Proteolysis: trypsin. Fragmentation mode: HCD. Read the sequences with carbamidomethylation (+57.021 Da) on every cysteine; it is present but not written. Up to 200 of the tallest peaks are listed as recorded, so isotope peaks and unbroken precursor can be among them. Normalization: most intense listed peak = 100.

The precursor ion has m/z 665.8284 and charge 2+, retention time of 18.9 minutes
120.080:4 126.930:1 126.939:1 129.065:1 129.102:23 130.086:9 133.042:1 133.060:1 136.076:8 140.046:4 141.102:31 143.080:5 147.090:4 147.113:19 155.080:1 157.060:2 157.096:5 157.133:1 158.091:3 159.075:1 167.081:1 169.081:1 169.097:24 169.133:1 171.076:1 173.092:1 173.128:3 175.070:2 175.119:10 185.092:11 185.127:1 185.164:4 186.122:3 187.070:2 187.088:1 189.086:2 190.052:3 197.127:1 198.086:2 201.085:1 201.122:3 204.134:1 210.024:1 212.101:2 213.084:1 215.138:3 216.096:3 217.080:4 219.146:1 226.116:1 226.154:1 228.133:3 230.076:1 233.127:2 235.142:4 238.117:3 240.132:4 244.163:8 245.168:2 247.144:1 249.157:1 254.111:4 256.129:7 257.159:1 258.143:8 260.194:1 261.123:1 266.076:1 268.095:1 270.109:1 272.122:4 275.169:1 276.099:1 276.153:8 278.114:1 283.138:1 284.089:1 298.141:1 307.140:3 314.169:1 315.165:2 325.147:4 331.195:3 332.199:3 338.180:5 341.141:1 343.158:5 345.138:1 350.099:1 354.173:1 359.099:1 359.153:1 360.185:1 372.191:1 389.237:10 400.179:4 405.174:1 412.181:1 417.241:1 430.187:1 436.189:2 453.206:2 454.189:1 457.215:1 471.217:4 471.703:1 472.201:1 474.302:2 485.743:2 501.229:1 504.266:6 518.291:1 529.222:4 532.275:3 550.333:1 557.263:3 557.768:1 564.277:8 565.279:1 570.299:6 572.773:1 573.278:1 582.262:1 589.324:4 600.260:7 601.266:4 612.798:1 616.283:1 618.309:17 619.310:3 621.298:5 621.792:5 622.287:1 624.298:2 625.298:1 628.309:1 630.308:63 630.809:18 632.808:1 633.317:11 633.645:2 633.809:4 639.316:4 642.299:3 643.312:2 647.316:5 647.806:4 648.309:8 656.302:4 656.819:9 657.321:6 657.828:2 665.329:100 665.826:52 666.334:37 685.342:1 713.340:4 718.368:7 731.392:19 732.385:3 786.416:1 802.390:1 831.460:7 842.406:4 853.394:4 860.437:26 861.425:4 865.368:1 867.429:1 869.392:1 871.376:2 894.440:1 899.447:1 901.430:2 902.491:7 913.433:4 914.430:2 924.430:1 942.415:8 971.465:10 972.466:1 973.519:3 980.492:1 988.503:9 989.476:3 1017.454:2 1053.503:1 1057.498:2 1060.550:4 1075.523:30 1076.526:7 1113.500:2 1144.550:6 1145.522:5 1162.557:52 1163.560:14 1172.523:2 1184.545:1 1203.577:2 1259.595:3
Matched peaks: y11^2 at 630.31, y10 at 1162.56, prec^2 at 665.83, a2 at 141.10, y9 at 1075.52, y7 at 860.44, b2 at 169.10, y1-H2O at 129.10, y1 at 147.11, y6 at 731.39, y11^2 M+1 at 630.81, y5 at 618.31, y10 M+1 at 1163.56, internal-PS at 185.09, y3 at 389.24, y8-NH3 at 971.47, y1-NH3 at 130.09, prec-H2O^2 at 656.82, y2-H2O at 258.14, y2 at 276.15, b9 at 942.42, b6 at 600.26, y9 M+1 at 1076.53, b3 at 256.13, prec-H2O^2 M+1 at 657.32, y10-H2O at 1144.55, y4 at 504.27, y11-H2O^2 at 621.30, y10-NH3 at 1145.52, internal-PS-CO at 157.10, b4 at 343.16, y11-NH3^2 at 621.79, b5 at 471.22, b4-H2O at 325.15, internal-PSSQ at 400.18, internal-PSSQE at 529.22, internal-PSS-H2O at 254.11, internal-PSS at 272.12, b7 at 713.34, b6 M+1 at 601.27, internal-SQ at 216.10, a3 at 228.13, b3-H2O at 238.12, y5 M+1 at 619.31, prec-H2O^2 M+2 at 657.83, internal-SS at 175.07, a4 at 315.17, b5-H2O at 453.21, y8-H2O^2 at 485.74, internal-SQ-H2O at 198.09, internal-SS-H2O at 157.06, b11 at 1184.55, internal-ND at 230.08, internal-EIND at 472.20, b5-NH3 at 454.19, y10-H2O^2 at 572.77, y8-NH3 M+1 at 972.47, y10-H2O^2 M+1 at 573.28, internal-PS-H2O at 167.08, internal-SQE at 345.14
Putative peptide: APSSQEINDLEK
Probability correct: 0.99
PTMs: none
Calculated mass: 1329.6412 Da
Share of listed intensity explained: 55%
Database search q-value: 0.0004
Source protein: Protein disulfide-isomerase (PDIA3, A0A2B4RL32)
Species: Stylophora pistillata
Precursor neutral mass: 1329.642 Da
Cleavage: one end was not made by the enzyme
Residues the ladder does not order: none